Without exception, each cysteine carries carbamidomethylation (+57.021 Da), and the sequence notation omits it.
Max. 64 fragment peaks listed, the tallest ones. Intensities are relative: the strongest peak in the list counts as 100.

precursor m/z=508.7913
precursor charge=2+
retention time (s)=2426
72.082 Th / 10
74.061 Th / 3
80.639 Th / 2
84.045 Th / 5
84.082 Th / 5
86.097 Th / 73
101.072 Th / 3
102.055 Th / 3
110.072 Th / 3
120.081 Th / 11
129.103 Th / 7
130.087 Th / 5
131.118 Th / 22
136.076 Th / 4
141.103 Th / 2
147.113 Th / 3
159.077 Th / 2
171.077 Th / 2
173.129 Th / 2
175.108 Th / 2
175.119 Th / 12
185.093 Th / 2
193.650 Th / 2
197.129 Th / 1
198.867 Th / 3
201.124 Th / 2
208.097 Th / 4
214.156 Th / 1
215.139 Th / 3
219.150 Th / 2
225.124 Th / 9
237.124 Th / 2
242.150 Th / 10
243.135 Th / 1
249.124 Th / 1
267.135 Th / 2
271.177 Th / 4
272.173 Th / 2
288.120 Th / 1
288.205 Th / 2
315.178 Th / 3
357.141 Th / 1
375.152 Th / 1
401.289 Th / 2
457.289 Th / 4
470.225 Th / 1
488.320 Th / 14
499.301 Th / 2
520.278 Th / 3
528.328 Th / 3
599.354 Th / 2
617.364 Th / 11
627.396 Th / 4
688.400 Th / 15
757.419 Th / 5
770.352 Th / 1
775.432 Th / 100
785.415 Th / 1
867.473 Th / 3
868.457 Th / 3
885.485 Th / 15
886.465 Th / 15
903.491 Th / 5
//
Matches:
1. LQSAESLLR (prob. 99%)
Modifications: none | Elemental formula: C43H77N13O15 | Precursor error: +1.8 ppm | Explained intensity: 70% | Protein match: Uncharacterized protein (FUT82_16415, A0A0B7GZK3) | Residues whose order the peaks leave open: none
Assignments:
775.43	y(7)
86.10	imm L/I
885.49	y(8)-H2O
688.40	y(6)
886.47	y(8)-NH3
488.32	y(4)
175.12	y(1)
617.36	y(5)
242.15	b(2)
225.12	b(2)-NH3
903.49	y(8)
757.42	y(7)-H2O
84.05	imm E-H2O
271.18	y(2)-NH3
102.06	imm E
101.07	imm Q
288.21	y(2)
401.29	y(3)
599.35	y(5)-H2O
173.13	internal SL-CO
159.08	internal SA
201.12	internal SL
375.15	internal SAES
214.16	a(2)
288.12	internal SAE

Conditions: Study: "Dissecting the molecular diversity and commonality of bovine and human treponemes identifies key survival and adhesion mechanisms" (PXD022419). Conditions of this sample: organism: Treponema phagedenis; material: cell pellet. Digestion enzyme: trypsin. For these measurements the instrument was Q Exactive.